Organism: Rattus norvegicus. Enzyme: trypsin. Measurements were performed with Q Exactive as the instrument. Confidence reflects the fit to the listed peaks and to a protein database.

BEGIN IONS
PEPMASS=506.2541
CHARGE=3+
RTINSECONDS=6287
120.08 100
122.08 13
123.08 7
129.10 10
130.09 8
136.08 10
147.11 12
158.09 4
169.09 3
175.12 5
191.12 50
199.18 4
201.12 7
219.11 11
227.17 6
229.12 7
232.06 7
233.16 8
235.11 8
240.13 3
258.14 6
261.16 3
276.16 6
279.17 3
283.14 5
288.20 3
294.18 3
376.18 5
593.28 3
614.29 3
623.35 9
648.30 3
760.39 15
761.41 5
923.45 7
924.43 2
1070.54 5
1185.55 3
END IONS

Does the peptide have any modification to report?
The answer is no.

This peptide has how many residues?
Length: 12 residues.

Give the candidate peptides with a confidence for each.
* AFLDFYHSFLEK (confident)

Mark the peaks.
147.11 → y1+
276.16 → y2+
623.35 → y5+
760.39 → y6+
923.45 → y7+
1070.54 → y8+
1185.55 → y9+
593.28 → y9++
219.11 → b2+
129.10 → y1-H2O+
130.09 → y1-NH3+
258.14 → y2-H2O+
191.12 → a2+
201.12 → int(LD-CO)
229.12 → int(LD)
233.16 → int(FL-CO)
235.11 → int(SF)
261.16 → int(FL)
376.18 → int(FLD)
120.08 → Imm-F
136.08 → Imm-Y

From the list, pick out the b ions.
b2.

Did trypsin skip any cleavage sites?
No.